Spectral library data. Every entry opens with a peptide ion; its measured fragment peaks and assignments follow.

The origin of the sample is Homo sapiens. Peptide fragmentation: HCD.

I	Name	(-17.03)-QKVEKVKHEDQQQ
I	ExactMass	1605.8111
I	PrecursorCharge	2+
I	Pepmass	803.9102
- 128.081|6
- 129.066|13 <y1-H2O>
- 129.102|24
- 146.092|11
- 147.075|6 <y1>
- 222.123|7 <b2-H2O>
- 240.097|20
- 240.133|35 <b2>
- 241.080|9
- 244.092|6 <int(DQ)>
- 257.123|21 <y2-H2O>
- 258.107|14 <y2-NH3>
- 275.134|11 <y2>
- 321.192|15 <b3-H2O>
- 339.201|26 <b3>
- 351.164|9
- 368.155|7
- 369.136|8
- 385.181|10 <y3-H2O>
- 386.168|9 <y3-NH3>
- 403.192|6 <y3>
- 450.232|7 <b4-H2O>
- 468.243|30 <b4>
- 501.192|6 <y4-NH3>
- 596.338|29 <b5>
- 602.819|14 <b10^2+>
- 630.235|7 <y5-NH3>
- 658.333|7 <b11-NH3^2+>
- 666.845|18 <b11^2+>
- 667.324|10
- 675.359|7
- 675.852|11
- 677.396|26 <b6-H2O>
- 695.405|61 <b6>
- 722.365|17 <b12-NH3^2+>
- 730.877|27 <b12^2+>
- 731.372|46
- 739.881|16 <y12-NH3^2+>
- 766.329|6
- 767.296|16 <y6-NH3>
- 777.888|7
- 781.401|7
- 784.320|41 <y6>
- 786.395|16
- 786.886|26
- 794.906|13 <precursor-H2O^2+>
- 795.398|100 <precursor-NH3^2+>
- 823.501|27 <b7>
- 895.391|15 <y7-NH3>
- 912.413|31 <y7>
- 942.550|20 <b8-H2O>
- 960.567|10 <b8>
- 994.462|12 <y8-NH3>
- 1011.480|17 <y8>
- 1089.601|22 <b9>
- 1122.546|8 <y9-NH3>
- 1123.552|9 <y9-NH3 13C>
- 1139.576|14 <y9>
- 1204.628|38 <b10>
- 1251.599|5 <y10-NH3>
- 1268.615|6 <y10>
- 1332.685|14 <b11>
- 1333.678|14 <b11 13C>
- 1461.735|9
//
ID confidence: 99%

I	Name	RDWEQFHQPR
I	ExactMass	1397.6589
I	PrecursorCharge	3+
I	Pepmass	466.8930
- 110.072|32 <imm H>
- 112.087|2 <imm R-NH3>
- 120.081|40 <imm F>
- 129.066|3
- 130.065|7
- 155.093|3
- 158.092|2 <y1-NH3>
- 171.149|8
- 175.119|18 <y1>
- 199.144|3
- 215.614|3
- 234.124|2
- 251.150|7
- 251.629|4
- 255.145|4 <y2-NH3>
- 266.125|9 <int(HQ)>
- 269.148|21 <y4^2+>
- 270.156|8
- 272.135|9 <b2>
- 272.171|37 <y2>
- 280.134|2
- 285.134|3 <int(FH)>
- 288.203|6
- 294.132|2 <b4^2+>
- 322.187|5
- 329.195|4
- 342.682|6 <y5^2+>
- 382.221|6 <y3-H2O>
- 383.203|8 <y3-NH3>
- 397.706|3
- 398.200|6 <y6-NH3^2+>
- 400.230|34 <y3>
- 402.703|9
- 409.691|3
- 413.193|5 <int(QFH)>
- 417.707|100
- 451.230|6
- 455.542|3
- 458.211|12 <b3>
- 461.219|15 <precursor-NH3^3+>
- 461.552|17 <precursor-NH3^3+ 13C>
- 486.228|6
- 500.223|4 <b7^2+>
- 508.737|3
- 537.290|51 <y4>
- 543.251|3
- 547.209|4
- 549.579|3
- 559.262|8 <a4>
- 564.264|5
- 587.257|32 <b4>
- 598.296|3
- 604.282|10
- 684.357|19 <y5>
- 686.351|3
- 687.322|6 <a5>
- 698.287|4 <b5-NH3>
- 715.315|27 <b5>
- 795.395|4 <y6-NH3>
- 812.423|14 <y6>
- 817.363|3
- 834.389|13 <a6>
- 845.360|3 <b6-NH3>
- 862.382|16 <b6>
//
ID confidence: 99%

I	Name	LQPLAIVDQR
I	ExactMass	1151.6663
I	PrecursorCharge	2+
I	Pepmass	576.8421
- 110.073|2
- 120.082|1
- 131.119|17
- 136.077|1
- 175.120|2 <y1>
- 183.150|13 <int(PL-CO)>
- 185.129|1 <int(LA)>
- 208.098|4
- 211.145|11 <int(PL)>
- 214.156|2 <a2>
- 225.125|12 <b2-NH3>
- 242.151|25 <b2>
- 245.130|1
- 263.141|1
- 282.183|10 <int(PLA)>
- 286.152|1 <y2-NH3>
- 296.152|3
- 303.179|29 <y2>
- 324.147|8
- 367.271|3
- 379.204|2
- 393.213|1
- 395.266|4 <int(PLAI)>
- 418.207|3 <y3>
- 456.272|23 <y8^2+>
- 457.281|4
- 475.240|1
- 494.337|1 <int(PLAIV)>
- 511.297|3 <y9-H2O^2+>
- 517.276|10 <y4>
- 528.330|5
- 531.253|1
- 568.270|4
- 609.366|3 <int(PLAIVD)>
- 630.360|10 <y5>
- 643.358|4
- 665.856|3
- 699.311|9
- 701.398|29 <y6>
- 740.373|2
- 757.399|10
- 770.385|1
- 798.382|8
- 814.482|9 <y7>
- 839.442|2
- 856.473|5
- 894.517|2 <y8-NH3>
- 897.448|2
- 911.536|100 <y8>
- 955.544|1
- 1022.570|1 <y9-NH3>
- 1086.579|1
//
ID confidence: 99%

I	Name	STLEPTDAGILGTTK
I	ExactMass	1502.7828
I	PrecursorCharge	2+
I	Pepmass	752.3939
- 101.071|19
- 102.055|10 <imm E>
- 110.071|25
- 116.070|7
- 120.081|10
- 125.071|8
- 129.102|40 <y1-H2O>
- 130.086|11 <y1-NH3>
- 136.075|25
- 141.102|6
- 143.081|8
- 143.118|13 <int(GI-CO)>
- 147.113|19 <y1>
- 159.091|13
- 161.092|11 <a2>
- 171.076|19 <b2-H2O>
- 171.112|11 <int(GI)>
- 173.128|7
- 175.119|24
- 185.164|7
- 187.143|16 <int(TL-CO)>
- 189.086|28 <b2>
- 197.127|9 <int(TL-H2O)>
- 199.107|12 <int(PT)>
- 201.122|7
- 214.154|8
- 215.138|18 <int(TL)>
- 223.107|11
- 228.134|6
- 233.128|7
- 243.133|36 <int(LE)>
- 248.159|8 <y2>
- 251.102|7
- 256.143|14
- 256.165|7
- 284.161|79 <b3-H2O>
- 302.171|15 <b3>
- 314.134|8 <int(PTD)>
- 397.169|7
- 403.219|6 <a4>
- 406.227|16 <y4>
- 425.167|8
- 431.210|12 <b4>
- 442.189|7 <int(PTDAG)>
- 519.313|24 <y5>
- 537.294|18 <y11^2+>
- 555.274|8 <int(PTDAGI)>
- 609.811|7
- 667.792|18
- 683.384|15
- 689.420|19 <y7>
- 760.453|19 <y8>
- 804.375|8
- 875.485|14 <y9>
- 876.477|9
- 906.433|11
- 964.419|10
- 976.536|12 <y10>
- 977.526|6
- 1051.446|31
- 1055.569|10 <y11-H2O>
- 1073.581|100 <y11>
- 1202.612|7 <y12>
- 1203.614|10 <y12 13C>
//
ID confidence: 99%